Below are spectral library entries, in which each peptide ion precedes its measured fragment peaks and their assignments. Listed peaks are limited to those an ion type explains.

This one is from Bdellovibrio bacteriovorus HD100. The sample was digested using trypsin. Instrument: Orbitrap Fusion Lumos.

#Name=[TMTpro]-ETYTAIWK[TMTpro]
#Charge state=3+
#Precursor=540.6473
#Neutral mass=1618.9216
#M/Z | norm. int. | ion
136.075 | 198 | immonium Y
159.091 | 342 | immonium W
305.213 | 93 | whole tag
310.689 | 305 | y2-17(2+)
319.203 | 71 | y2(2+)
406.261 | 40 | a1
434.256 | 302 | b1
451.319 | 938 | y1
517.293 | 93 | b2-18
535.303 | 556 | b2
637.398 | 999 | y2
670.370 | 78 | a3
680.358 | 51 | b3-18
698.366 | 302 | b3
750.481 | 112 | y3
771.419 | 41 | a4
781.403 | 455 | b4-18
799.413 | 394 | b4
821.518 | 32 | y4
842.456 | 77 | a5
852.440 | 158 | b5-18
870.450 | 512 | b5
983.533 | 76 | b6
Confidence in the match: confident, 99%

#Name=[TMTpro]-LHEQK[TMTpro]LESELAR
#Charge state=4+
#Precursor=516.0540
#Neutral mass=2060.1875
#M/Z | norm. int. | ion
110.071 | 734 | immonium H
278.182 | 293 | b2(2+)
305.214 | 669 | whole tag
342.703 | 315 | b3(2+)
406.733 | 398 | b4(2+)
415.590 | 322 | b5(3+)
415.925 | 346 | b5(3+) 13C
418.299 | 999 | b1
557.309 | 279 | y5-18
575.314 | 406 | y5
817.438 | 450 | y7
Confidence in the match: confident, 99%

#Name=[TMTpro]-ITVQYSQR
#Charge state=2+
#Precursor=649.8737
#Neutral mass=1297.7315
#M/Z | norm. int. | ion
286.150 | 197 | y2-17
303.177 | 122 | y2
305.214 | 338 | whole tag
329.181 | 126 | internal-TVQ
373.183 | 227 | y3-17
390.210 | 167 | y3
390.303 | 463 | a1
418.298 | 863 | b1
519.345 | 589 | b2
536.245 | 219 | y4-17
553.270 | 174 | y4
618.413 | 597 | b3
640.864 | 229 | parent-18(2+)
664.304 | 179 | y5-17
681.329 | 202 | y5
746.472 | 999 | b4
780.396 | 245 | y6
881.442 | 993 | y7
909.534 | 257 | b5
996.569 | 189 | b6
Confidence in the match: confident, 99%

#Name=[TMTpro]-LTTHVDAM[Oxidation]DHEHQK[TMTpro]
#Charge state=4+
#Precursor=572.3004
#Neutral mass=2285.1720
#M/Z | norm. int. | ion
110.071 | 991 | immonium H
305.215 | 201 | whole tag
358.722 | 288 | y3(2+)
379.230 | 496 | b4(2+)
418.298 | 219 | b1
451.319 | 707 | y1
486.276 | 419 | b6(2+)
491.773 | 320 | y5(2+)
519.345 | 286 | b2
579.378 | 746 | y2
602.381 | 395 | b3-18
620.392 | 999 | b3
716.436 | 411 | y3
757.449 | 218 | b4
845.479 | 135 | y4
Confidence in the match: confident, 99%